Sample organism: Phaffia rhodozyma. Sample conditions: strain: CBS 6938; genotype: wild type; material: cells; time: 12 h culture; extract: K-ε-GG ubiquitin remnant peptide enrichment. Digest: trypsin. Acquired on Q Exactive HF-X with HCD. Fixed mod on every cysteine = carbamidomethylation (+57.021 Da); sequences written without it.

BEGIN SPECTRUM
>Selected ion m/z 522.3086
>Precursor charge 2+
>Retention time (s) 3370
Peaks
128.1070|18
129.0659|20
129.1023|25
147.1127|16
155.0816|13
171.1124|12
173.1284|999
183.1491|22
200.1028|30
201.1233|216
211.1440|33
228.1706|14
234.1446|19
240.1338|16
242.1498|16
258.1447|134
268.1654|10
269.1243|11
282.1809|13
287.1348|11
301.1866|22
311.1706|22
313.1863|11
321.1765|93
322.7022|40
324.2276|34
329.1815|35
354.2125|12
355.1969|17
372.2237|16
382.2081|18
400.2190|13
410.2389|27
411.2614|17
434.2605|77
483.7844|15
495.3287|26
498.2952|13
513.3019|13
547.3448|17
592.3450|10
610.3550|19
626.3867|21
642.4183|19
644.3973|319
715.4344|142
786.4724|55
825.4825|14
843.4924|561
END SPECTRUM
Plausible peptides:
1. SLGAAPLLSSK - confident, 99%
Modified residues: none
Calculated monoisotopic mass: 1042.6023 Da
Share of listed intensity explained: 94%
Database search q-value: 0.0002
Protein: mitochondrial processing peptidase (A0A0F7SIP6)
Organism: Phaffia rhodozyma
Measured neutral mass: 1042.603 Da
Matched peaks: 173.1284 -> a2, 843.4924 -> y9, 644.3973 -> y6, 201.1233 -> b2, 715.4344 -> y7, 258.1447 -> b3, 321.1765 -> y3, 434.2605 -> y4, 786.4724 -> y8, 322.7022 -> y6^2+, 329.1815 -> b4, 324.2276 -> internal-PLL, 211.1440 -> internal-PL, 200.1028 -> internal-GAA, 129.1023 -> y1-H2O, 311.1706 -> b4-H2O, 301.1866 -> a4, 183.1491 -> internal-PL-CO, 626.3867 -> y6-H2O, 129.0659 -> internal-GA, 234.1446 -> y2, 610.3550 -> b7, 382.2081 -> b5-H2O, 411.2614 -> internal-PLLS, 547.3448 -> y5, 372.2237 -> a5, 240.1338 -> b3-H2O, 147.1127 -> y1, 242.1498 -> internal-LGA, 825.4825 -> y9-H2O, 282.1809 -> internal-APL, 513.3019 -> parent-H2O^2+, 400.2190 -> b5, 498.2952 -> internal-PLLSS, 171.1124 -> internal-LG, 313.1863 -> internal-LGAA, 592.3450 -> b7-H2O